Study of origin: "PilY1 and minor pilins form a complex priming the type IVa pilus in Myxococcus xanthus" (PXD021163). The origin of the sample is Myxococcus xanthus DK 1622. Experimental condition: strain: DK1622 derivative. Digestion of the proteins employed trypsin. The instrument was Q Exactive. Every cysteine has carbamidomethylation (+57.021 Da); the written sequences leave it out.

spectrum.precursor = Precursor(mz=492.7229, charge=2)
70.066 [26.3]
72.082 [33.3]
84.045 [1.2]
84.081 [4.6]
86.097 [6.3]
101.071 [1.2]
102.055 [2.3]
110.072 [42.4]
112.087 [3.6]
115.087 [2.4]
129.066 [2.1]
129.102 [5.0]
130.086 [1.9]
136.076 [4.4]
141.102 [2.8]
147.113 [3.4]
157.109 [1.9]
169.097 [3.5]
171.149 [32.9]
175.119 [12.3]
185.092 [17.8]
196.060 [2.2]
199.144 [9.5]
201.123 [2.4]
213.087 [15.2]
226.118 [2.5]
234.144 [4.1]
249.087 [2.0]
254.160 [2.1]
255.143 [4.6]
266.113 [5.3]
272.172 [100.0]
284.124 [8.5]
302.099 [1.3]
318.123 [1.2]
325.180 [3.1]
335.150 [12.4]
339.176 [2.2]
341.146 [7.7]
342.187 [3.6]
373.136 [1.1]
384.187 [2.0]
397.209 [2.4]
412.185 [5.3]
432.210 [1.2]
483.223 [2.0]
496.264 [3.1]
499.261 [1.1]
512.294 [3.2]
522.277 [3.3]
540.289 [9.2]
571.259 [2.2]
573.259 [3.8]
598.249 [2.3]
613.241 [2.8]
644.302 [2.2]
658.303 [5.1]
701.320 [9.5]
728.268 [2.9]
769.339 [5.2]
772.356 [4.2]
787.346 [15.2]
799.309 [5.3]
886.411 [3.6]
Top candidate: DPAGAADDPR
Chance of being right: 99%
Theoretical neutral mass: 983.4308 Da
Precursor error: +0.4 ppm
Bonds covered: 8 of 9
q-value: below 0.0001
Protein: histidine kinase (MXAN_0459, Q1DF44)
Position in protein: 276-285
Matched peaks:
ion	m/z
imm. P	70.07
internal AG-CO	101.07
imm. R-NH3	112.09
internal AG	129.07
internal PA-CO	141.10
y1-H2O	157.11
internal PA	169.10
y1	175.12
a2	185.09
b2	213.09
internal PAG	226.12
y2-H2O	254.16
y2-NH3	255.14
b3-H2O	266.11
y2	272.17
b3	284.12
internal ADD	302.10
b4	341.15
internal AADD	373.14
a5	384.19
b5	412.19
b6	483.22
y5	573.26
b7	598.25
y6	644.30
y7	701.32
y8	772.36
Likely interfering peptide: VVESSSYSK/2 at m/z 493.25, with y1 147.11, b2 199.14, y2 234.14, y3 397.21, y6 658.30, y7 787.35, y8 886.41